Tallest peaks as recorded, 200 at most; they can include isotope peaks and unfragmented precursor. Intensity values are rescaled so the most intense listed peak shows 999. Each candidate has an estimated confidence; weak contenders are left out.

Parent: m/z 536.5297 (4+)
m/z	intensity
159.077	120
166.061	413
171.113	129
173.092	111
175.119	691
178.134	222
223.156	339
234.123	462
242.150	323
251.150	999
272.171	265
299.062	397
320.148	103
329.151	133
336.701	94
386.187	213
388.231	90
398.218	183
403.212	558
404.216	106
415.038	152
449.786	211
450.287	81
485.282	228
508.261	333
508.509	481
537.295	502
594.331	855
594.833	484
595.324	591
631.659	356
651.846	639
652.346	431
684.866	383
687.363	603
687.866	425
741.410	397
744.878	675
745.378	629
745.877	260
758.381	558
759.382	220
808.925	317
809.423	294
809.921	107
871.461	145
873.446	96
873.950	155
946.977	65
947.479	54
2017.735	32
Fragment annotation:
175.12  y1 +R
403.21  y3 +PM
449.79  y7++
594.33  y10++ +SSD
651.85  y11++ +D
687.36  y12++ +A
744.88  y13++ +D
808.93  y14++ +K
873.45  y15++ +E
946.98  y16++ +F
631.66  y16+++
508.26  y17++++ +H
251.15  b2 +LH
398.22  b3 +F
386.19  y3-NH3
223.16  a2
404.22  y3 13C
450.29  y7++ 13C
508.51  y17++++ 13C
594.83  y10++ 13C
652.35  y11++ 13C
687.87  y12++ 13C
745.38  y13++ 13C
745.88  y13++ 13C2
809.42  y14++ 13C
809.92  y14++ 13C2
873.95  y15++ 13C
947.48  y16++ 13C
Matches:
#1 LHFEKDADSSDRIIIPMR (near certain)
Chemical formula: C93H151N27O29S
Calculated mass: 2142.0892 Da
Explained intensity: 64%
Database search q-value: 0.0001
Protein match: Abasic site processing protein HMCES (Hmces, Q8R1M0)
Residues: 57-74
Taxon: Mus musculus
Observed mass: 2142.090 Da

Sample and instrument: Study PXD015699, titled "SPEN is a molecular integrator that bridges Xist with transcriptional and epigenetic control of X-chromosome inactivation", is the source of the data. The analysed material came from Mus musculus. Experimental condition: material: nuclear extract; extract: GFP-trap immunoprecipitate. Enzymatic digestion was performed using trypsin. Instrument and fragmentation method: Q Exactive HF-X, HCD.